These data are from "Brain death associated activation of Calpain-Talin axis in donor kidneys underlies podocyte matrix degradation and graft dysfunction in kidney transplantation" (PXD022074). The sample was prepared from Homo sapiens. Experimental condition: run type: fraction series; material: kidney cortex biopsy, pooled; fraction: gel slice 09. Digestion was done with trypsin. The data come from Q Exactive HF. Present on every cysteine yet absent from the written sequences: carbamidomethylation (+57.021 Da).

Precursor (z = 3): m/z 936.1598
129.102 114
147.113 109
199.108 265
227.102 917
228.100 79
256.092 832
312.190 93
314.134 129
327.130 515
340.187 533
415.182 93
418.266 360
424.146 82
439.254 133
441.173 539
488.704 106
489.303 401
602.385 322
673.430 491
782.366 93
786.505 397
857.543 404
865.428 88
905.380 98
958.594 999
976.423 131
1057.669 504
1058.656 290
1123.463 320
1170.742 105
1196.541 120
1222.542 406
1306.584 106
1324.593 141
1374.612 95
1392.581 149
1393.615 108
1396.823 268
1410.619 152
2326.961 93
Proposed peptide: (+26)-NDANPETHAFVTSPEIVTALAIAGTLK
Conf.: 85%
Mods: an acetaldehyde adduct on the N-terminus
Theoretical neutral mass: 2805.4549 Da
From protein: Aconitate hydratase, mitochondrial (ACO2, Q99798)
Organism: Homo sapiens
Stretches of unproven order: N1-D2, P5-H8, T12-S13, P14-E15, G24-L26
Interpreted peaks:
129.10	y(1)-H2O
147.11	y(1)
199.11	int(PE-CO)
227.10	int(PE)
228.10	a(2)
256.09	b(2)
314.13	int(SPE)
327.13	b(3)
340.19	int(PEI)
415.18	int(TSPE)
418.27	y(4)
424.15	b(4)-NH3
439.25	int(PEIV)
441.17	b(4)
488.70	b(9)++
489.30	y(5)
602.39	y(6)
673.43	y(7)
786.51	y(8)
857.54	y(9)
905.38	b(8)
958.59	y(10)
976.42	b(9)
1057.67	y(11)
1123.46	b(10)
1170.74	y(12)
1222.54	b(11)
1306.58	b(12)-NH3
1393.62	b(13)-NH3
1396.82	y(14)
1410.62	b(13)